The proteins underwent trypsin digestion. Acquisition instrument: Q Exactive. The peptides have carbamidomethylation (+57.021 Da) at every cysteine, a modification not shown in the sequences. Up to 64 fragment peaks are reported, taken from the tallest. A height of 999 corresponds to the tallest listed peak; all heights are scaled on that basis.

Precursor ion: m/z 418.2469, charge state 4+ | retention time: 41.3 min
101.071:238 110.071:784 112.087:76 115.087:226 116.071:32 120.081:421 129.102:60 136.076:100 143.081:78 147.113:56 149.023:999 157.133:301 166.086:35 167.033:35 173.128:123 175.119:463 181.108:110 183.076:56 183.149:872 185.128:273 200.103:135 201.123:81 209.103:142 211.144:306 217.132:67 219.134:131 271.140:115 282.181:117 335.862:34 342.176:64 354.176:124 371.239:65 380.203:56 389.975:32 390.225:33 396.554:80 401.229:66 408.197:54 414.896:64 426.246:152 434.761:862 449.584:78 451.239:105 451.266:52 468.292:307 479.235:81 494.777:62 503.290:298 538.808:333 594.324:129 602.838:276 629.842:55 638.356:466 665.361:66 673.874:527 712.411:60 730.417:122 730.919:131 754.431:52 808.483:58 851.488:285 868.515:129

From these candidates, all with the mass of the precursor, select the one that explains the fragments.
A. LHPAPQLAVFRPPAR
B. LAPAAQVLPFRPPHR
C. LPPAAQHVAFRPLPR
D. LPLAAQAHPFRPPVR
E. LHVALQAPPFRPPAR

Option D, LPLAAQAHPFRPPVR. A count of matched b and y ions gives 1 for A, 3 for B, 3 for C, 14 for D and 1 for E.

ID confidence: 0.99
Matched peaks: Q immonium = 101.07, H immonium = 110.07, R-17 immonium = 112.09, int. AA-28 = 115.09, F immonium = 120.08, int. AA = 143.08, int. LA-28 = 157.13, y1 = 175.12, int. AH-28 = 181.11, a2 = 183.15, int. LA = 185.13, int. AQ = 200.10, int. AH = 209.10, b2 = 211.14, int. AAQ = 271.14, int. PLA = 282.18, y8(3+) = 335.86, int. AAQA = 342.18, y3 = 371.24, y14(4+) = 389.98, y14(4+)+i = 390.23, int. PFR = 401.23, int. AQAH = 408.20, y7-17(2+) = 426.25, y7(2+) = 434.76, y12(3+) = 449.58, y4-17 = 451.27, y4 = 468.29, y8-17(2+) = 494.78, y8(2+) = 503.29, y9(2+) = 538.81, y10-17(2+) = 594.32, y10(2+) = 602.84, y11-17(2+) = 629.84, y11(2+) = 638.36, y12-17(2+) = 665.36, y12(2+) = 673.87, y13(2+) = 730.42, y13(2+)+i = 730.92, y6-17 = 754.43, y7-17 = 851.49, y7 = 868.52